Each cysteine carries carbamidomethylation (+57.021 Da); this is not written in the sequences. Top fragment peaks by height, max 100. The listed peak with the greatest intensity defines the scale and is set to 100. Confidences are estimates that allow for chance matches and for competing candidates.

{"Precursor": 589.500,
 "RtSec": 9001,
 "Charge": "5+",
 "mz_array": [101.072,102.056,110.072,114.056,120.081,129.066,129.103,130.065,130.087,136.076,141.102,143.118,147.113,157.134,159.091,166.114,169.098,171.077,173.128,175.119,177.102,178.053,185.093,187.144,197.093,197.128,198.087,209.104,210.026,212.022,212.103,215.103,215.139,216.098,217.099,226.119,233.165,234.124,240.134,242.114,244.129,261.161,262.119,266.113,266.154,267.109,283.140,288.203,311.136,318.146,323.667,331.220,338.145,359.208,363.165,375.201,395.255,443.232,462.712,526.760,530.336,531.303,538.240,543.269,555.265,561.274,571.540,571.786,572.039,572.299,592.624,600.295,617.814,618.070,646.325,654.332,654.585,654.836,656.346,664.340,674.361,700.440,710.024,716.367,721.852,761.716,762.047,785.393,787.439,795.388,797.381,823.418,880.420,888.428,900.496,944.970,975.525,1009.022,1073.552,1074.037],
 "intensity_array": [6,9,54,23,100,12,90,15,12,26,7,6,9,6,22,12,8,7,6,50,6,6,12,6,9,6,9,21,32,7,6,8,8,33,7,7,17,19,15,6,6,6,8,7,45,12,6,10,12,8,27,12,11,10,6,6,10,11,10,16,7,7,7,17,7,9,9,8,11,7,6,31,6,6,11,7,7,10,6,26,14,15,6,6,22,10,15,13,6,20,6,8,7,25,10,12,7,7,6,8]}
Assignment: (carb)-ATNFLAHEKIWFDKFKYDDAERR
Estimated confidence: good
Modifications: carbamylation on the N-terminus
Intensity explained: 55%
From protein: Elongation factor 1-delta (EEF1D, P29692)
Residues: 2-24
Measured neutral mass: 2942.464 Da
What each peak is: 120.081 imm. F | 110.072 imm. H | 175.119 y1 | 266.154 y4(2+) | 216.098 b2 | 600.295 y9(2+) | 323.667 y5(2+) | 136.076 imm. Y | 664.340 y10(2+) | 888.428 y13(2+) | 159.091 imm. W | 721.852 y11(2+) | 209.104 internal AH | 795.388 y12(2+) | 234.124 internal NF-CO | 233.165 internal FL-CO | 526.760 y8(2+) | 762.047 y17(3+) M+1 | 785.393 y18(3+) | 267.109 internal HE | 944.970 y14(2+) | 166.114 y2(2+) | 331.220 y2 | 338.145 internal AHE | 443.232 y10(3+) | 646.325 y5 | 761.716 y17(3+) | 462.712 y7(2+) | 198.087 b2-H2O | 102.056 imm. E | 262.119 internal NF | 1009.022 y15(2+) | 531.303 y4 | 592.624 y13(3+) | 261.161 internal FL | 1073.552 y16(2+) | 375.201 internal NFL | 363.165 internal TNF | 244.129 internal DK

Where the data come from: Taxon: Homo sapiens. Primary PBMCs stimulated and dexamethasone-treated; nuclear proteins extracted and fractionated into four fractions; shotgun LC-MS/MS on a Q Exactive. Experimental condition: material: peripheral blood mononuclear cells; treatment: inflammatory stimulation plus dexamethasone; extract: nuclear proteins; method: Q Exactive LC-MS/MS. The protease used was trypsin. Acquired with HCD fragmentation.